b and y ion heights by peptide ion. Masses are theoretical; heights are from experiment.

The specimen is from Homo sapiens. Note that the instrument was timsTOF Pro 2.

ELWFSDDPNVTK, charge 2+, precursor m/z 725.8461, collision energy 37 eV
248.160 15.6 y2
347.229 19.3 y3
429.213 33.1 b3
461.272 8.0 y4
558.325 66.7 y5
576.282 6.3 b4
673.352 26.4 y6
788.378 18.6 y7
875.411 100.0 y8
990.420 13.2 b8
1022.479 36.4 y9
1208.558 9.1 y10

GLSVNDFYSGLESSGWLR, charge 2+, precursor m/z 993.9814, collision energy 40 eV
258.145 67.2 b3
357.213 44.5 b4
471.256 32.8 b5
531.304 23.5 y4
586.283 16.8 b6
618.336 52.9 y5
705.368 19.3 y6
733.352 79.8 b7
834.410 23.5 y7
896.415 29.4 b8
947.495 100.0 y8
983.447 78.2 b9
1004.516 63.9 y9
1040.468 58.8 b10
1091.548 9.2 y10
1153.552 66.4 b11
1254.611 20.2 y11
1516.707 17.7 y13
1630.750 22.7 y14

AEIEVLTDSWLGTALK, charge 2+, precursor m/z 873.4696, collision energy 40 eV
314.171 95.1 b3
331.234 72.9 y3
443.214 97.5 b4
489.303 72.9 y5
542.282 90.1 b5
602.387 54.3 y6
655.366 56.8 b6
756.414 96.3 b7
788.466 71.6 y7
871.441 11.1 b8
875.499 58.0 y8
958.473 56.8 b9
990.525 34.6 y9
1091.573 60.5 y10
1204.657 71.6 y11
1303.726 100.0 y12
1314.658 25.9 b12
1432.768 12.3 y13